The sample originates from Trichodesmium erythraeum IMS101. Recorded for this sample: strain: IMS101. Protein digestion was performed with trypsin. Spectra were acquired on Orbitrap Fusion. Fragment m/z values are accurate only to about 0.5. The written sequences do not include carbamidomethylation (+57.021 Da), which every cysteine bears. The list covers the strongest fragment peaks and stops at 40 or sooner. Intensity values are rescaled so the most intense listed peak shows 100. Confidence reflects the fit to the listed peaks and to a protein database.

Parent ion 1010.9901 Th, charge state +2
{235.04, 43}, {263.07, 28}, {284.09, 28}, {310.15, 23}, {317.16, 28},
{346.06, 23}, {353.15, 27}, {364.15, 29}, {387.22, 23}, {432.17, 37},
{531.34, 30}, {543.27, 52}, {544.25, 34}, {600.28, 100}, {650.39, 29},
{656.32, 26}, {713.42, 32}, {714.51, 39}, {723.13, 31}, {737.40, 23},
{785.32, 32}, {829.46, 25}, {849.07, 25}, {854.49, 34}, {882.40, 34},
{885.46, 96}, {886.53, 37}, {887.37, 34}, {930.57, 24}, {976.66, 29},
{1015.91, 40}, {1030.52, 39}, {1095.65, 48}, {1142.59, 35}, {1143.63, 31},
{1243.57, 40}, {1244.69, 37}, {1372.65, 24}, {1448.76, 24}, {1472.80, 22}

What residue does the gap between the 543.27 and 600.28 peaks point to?
The interval measures 57.01 and matches glycine (G), residue mass 57.02.

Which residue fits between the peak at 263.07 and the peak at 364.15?
The gap comes to 101.08. The residue that fits is threonine (T), residue mass 101.05.

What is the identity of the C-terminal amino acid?
Lysine, i.e. K.

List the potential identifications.
  DFTADVETSAVGDLGPEGLK | secure, 99%

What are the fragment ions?
- a2, 235.04
- b2, 263.07
- y3, 317.16
- b3-H2O, 346.06
- b3, 364.15
- y5, 543.27
- y6, 600.28
- y7, 713.42
- y17++, 829.46
- y9, 885.46
- y9 isotope, 886.53
- y12, 1142.59
- y12 isotope, 1143.63
- y13, 1243.57
- y13 isotope, 1244.69
- y14, 1372.65

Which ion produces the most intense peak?
The ion y6 accounts for m/z 600.28: the last 6 residues (GPEGLK), charge 1+.

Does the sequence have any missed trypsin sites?
None present.

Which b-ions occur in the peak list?
b2 and b3.

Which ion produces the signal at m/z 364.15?
m/z 364.15: b3, the first 3 residues (DFT), charge 1+.